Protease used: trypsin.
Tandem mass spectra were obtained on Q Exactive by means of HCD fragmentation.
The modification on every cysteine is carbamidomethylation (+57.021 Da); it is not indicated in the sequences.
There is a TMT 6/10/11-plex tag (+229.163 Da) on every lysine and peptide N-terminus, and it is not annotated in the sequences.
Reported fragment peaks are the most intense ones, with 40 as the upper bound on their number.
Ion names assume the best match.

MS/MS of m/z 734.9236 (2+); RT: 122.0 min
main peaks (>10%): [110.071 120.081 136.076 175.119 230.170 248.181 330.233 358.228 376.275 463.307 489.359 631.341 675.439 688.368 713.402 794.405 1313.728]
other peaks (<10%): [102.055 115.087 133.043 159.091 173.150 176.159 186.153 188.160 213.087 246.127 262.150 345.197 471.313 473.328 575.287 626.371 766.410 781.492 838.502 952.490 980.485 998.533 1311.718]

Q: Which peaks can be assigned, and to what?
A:
mz,ion
376.275,y1 +K
489.359,y2 +I
675.439,y3 +W
838.502,y4 +Y
998.533,y5 +C
358.228,b1 +Q
471.313,b2 +I
631.341,b3 +C
794.405,b4 +Y
980.485,b5 +W
330.233,a1
766.410,a4
952.490,a5
133.043,C(cam) immonium
136.076,Y immonium
159.091,W immonium
230.170,cleaved tag

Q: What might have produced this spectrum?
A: QICYWIK
Chance of being right: 0.99
Lower-ranked matches: none close